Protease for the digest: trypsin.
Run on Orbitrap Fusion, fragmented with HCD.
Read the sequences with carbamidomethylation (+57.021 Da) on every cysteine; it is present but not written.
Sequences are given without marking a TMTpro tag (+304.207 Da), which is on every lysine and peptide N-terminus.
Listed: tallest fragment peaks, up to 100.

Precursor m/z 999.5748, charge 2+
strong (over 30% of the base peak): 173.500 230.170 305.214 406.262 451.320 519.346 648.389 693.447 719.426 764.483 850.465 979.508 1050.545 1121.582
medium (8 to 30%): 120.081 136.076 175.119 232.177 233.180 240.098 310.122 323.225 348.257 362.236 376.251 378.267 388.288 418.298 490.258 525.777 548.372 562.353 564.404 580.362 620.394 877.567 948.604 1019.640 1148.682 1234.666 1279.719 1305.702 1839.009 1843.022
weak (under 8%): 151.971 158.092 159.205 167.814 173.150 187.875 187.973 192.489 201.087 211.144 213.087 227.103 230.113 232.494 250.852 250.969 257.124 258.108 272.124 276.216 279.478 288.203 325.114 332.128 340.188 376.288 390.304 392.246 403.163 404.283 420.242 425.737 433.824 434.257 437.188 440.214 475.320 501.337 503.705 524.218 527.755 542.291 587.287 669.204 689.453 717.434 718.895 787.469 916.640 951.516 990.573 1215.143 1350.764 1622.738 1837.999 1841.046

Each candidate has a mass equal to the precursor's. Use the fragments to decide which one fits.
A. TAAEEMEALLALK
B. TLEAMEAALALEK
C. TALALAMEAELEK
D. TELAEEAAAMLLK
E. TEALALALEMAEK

B, TLEAMEAALALEK. Matched b and y ions: 3 for A, 20 for B, 5 for C, 7 for D and 5 for E.

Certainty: near certain
Assignments:
451.320: y1
648.389: b3
305.214: intact tag
719.426: b4
1121.582: b8
406.262: b1
1050.545: b7
764.483: y4
979.508: b6
693.447: y3
850.465: b5
519.346: b2
580.362: y2
1234.666: b9
1305.702: b10
877.567: y5
948.604: y6
1019.640: y7
1279.719: y9
562.353: y2-H2O
1148.682: y8
378.267: a1
620.394: a3
951.516: a6
1350.764: y10
403.163: internal-AMEA
332.128: internal-EAM
990.573: precursor-H2O++
272.124: internal-EAA
201.087: internal-EA
501.337: b2-H2O